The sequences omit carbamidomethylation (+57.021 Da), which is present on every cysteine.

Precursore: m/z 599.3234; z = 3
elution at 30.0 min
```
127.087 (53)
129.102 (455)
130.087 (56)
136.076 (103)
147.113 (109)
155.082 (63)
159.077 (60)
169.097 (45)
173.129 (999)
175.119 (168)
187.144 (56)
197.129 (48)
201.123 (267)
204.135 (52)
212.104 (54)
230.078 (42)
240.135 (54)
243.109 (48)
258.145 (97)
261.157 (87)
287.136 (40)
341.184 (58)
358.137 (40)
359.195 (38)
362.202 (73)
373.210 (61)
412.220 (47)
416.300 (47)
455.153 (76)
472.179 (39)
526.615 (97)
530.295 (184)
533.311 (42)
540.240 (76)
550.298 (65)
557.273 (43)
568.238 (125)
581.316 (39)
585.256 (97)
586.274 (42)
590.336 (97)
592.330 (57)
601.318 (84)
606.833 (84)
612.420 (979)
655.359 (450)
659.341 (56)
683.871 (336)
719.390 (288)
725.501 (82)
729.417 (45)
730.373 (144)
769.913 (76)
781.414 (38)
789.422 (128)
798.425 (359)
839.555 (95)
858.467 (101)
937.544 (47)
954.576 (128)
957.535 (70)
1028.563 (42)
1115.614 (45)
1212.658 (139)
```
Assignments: 147.113 y1, 204.135 y2, 261.157 y3, 362.202 y4, 530.295 y6, 659.341 y7, 730.373 y8, 858.467 y9, 957.535 y10, 1115.614 y12, 1212.658 y13, 606.833 y13++, 655.359 y14++, 683.871 y15++, 719.390 y16++, 769.913 y17++, 798.425 y18++, 201.123 b2, 258.145 b3, 359.195 b4, 129.102 y1-H2O, 130.087 y1-NH3, 789.422 y18-H2O++, 240.135 b3-H2O, 341.184 b4-H2O, 412.220 b5-H2O, 173.129 a2, 127.087 int. GP-CO, 155.082 int. GP, 159.077 int. GT, 169.097 int. PA, 287.136 int. GTAG
Sequences that fit:
1. SLGTAGPPSAVKAEPATGGK (0.99)
PTMs: none | Precursor error: +0.4 ppm | Intensity explained: 62% | Order taken from the database: S1-L2, S9-A10, P15-A16
Probably mixed in: GGQDNIPVLKR, 2+, precursor 598.84. Ions: 175.119 y1, 243.109 b3, 358.137 b4, 416.300 y3, 472.179 b5, 612.420 y5, 725.501 y6, 954.576 y8

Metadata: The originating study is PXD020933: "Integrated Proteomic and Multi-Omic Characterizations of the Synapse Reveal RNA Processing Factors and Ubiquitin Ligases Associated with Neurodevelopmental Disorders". The study's record names Homo sapiens and Mus musculus. The study maps the composition of the excitatory synapse by proteomics of postsynaptic density (PSD) preparations from human iPSC-derived induced neurons and third-trimester fetal human cortex. It also maps the interactors of the neurodevelopmental disorder proteins CUL3 and DDX3X by immunoprecipitation from adult mouse cortex, with IgG as control. Sample conditions: strain: hiPSC-derived induced neurons; material: induced neurons; time: 3 weeks; extract: postsynaptic density fraction. Peptides were produced with trypsin as the protease. These are HCD spectra acquired on Q Exactive.